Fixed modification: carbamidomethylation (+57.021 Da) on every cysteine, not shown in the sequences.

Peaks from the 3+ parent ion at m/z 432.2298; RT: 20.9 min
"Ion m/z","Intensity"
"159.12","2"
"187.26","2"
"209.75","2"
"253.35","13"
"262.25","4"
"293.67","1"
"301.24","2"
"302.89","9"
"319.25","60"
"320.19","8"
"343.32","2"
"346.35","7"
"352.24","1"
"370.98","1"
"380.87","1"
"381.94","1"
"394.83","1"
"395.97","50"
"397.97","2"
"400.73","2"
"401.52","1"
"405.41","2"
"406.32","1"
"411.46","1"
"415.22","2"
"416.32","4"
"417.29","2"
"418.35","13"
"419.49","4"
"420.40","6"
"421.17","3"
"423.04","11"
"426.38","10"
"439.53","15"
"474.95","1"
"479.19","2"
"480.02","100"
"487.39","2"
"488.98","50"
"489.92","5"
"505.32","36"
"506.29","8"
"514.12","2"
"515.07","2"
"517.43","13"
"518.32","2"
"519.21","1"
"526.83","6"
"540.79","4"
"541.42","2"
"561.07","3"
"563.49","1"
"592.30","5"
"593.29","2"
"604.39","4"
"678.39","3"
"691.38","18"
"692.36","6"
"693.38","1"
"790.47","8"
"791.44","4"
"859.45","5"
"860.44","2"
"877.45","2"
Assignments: 262.25 y_2 +SR, 319.25 y_3 +G, 418.35 y_4 +V, 505.32 y_5 +S, 253.35 y_5++, 604.39 y_6 +V, 302.89 y_6++, 592.30 b_5, 691.38 b_6 +V, 790.47 b_7 +V, 395.97 b_7++, 877.45 b_8 +S, 439.53 b_8++, 488.98 b_9++ +V, 517.43 b_10++ +G, 561.07 b_11++ +S, 859.45 b_8-H2O, 480.02 b_9-H2O++, 426.38 prec-H2O+++, 419.49 y_4 isotope, 506.29 y_5 isotope, 593.29 b_5 isotope, 692.36 b_6 isotope, 791.44 b_7 isotope, 860.44 b_8-H2O isotope
Rank 1: HPEVEVVSVGSR
Conf.: secure, 99%
Alternatives: none in contention
Modifications: none | Formula: C55H91N17O19 | Precursor mass error: -0.1 ppm | Bonds covered: 7 of 11 | Residues whose order the peaks leave open: H1-E5

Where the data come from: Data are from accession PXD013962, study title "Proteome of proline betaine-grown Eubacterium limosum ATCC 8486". Taxon: Eubacterium limosum. The study asks which enzymes let the human gut acetogen Eubacterium limosum demethylate proline betaine to N-methyl proline. Cells grown on defined medium with proline betaine were profiled by proteomics, and the proteomes were compared with lactate-grown cells to find the proline betaine:tetrahydrofolate methyltransferase system. Protein cleavage by trypsin. The mass spectrometer used for acquisition was Orbitrap Fusion. The fragment scans are low resolution (about ±0.5 m/z).